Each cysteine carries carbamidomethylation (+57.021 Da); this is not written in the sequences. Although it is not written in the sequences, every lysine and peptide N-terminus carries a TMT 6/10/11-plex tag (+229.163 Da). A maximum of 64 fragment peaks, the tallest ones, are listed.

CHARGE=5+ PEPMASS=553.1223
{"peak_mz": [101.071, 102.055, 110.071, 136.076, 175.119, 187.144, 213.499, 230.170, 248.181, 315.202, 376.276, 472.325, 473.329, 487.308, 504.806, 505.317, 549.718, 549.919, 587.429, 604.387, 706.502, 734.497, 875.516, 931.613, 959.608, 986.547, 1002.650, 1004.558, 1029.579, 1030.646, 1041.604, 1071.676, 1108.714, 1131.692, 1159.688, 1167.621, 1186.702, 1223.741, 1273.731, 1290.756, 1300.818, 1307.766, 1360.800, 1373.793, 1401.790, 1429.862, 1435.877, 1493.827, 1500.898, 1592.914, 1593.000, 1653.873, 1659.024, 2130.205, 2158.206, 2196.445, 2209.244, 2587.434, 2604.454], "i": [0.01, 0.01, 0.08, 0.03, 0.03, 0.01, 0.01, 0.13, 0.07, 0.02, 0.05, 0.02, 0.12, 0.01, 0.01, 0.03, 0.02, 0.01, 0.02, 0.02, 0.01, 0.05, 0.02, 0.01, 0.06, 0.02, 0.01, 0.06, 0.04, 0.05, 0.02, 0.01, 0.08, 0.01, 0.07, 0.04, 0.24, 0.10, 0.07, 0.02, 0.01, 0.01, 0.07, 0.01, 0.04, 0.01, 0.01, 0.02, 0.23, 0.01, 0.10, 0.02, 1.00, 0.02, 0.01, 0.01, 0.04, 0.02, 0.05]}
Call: KFPQAENQHDKFVEK
How sure: almost certain, 99%
Not ruled out: n/a
Chemical formula: C115[13C]16H205N27[15N]4O33; Precursor mass error: +0.6 ppm; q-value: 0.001; Protein match: Protein diaphanous homolog 2 (DIAPH2, O60879); Taxon: Homo sapiens
Ion assignments: 230.170 -> cleaved tag | 1223.741 -> y6 | 1108.714 -> y5 | 110.071 -> immonium H | 1273.731 -> b7 | 1159.688 -> b6 | 1360.800 -> y7 | 959.608 -> b4 | 734.497 -> b2 | 376.276 -> y1 | 1030.646 -> b5 | 1401.790 -> b8 | 505.317 -> y2 | 1653.873 -> b10 | 2130.205 -> a12 | 604.387 -> y3 | 587.429 -> b1 | 549.718 -> prec-NH3^5 | 1131.692 -> a6 | 101.071 -> immonium Q | 931.613 -> a4 | 1002.650 -> a5 | 1373.793 -> a8 | 102.055 -> immonium E | 706.502 -> a2 | 549.919 -> prec-NH3^5+i | 487.308 -> y2-H2O | 2158.206 -> b12

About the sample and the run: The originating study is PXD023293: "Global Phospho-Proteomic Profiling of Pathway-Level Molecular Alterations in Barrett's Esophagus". Sample from Homo sapiens. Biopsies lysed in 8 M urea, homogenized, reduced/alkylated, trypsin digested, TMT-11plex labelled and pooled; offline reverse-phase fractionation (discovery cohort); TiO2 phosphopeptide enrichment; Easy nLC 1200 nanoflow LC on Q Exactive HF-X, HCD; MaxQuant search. The sample: material: esophageal biopsy; multiplexed: Barrett's esophagus, paired adjacent normal and non-Barrett's control biopsies. The proteins underwent trypsin digestion. Analysis was carried out on Q Exactive HF-X. Note that fragments of known charge are reported as if singly charged.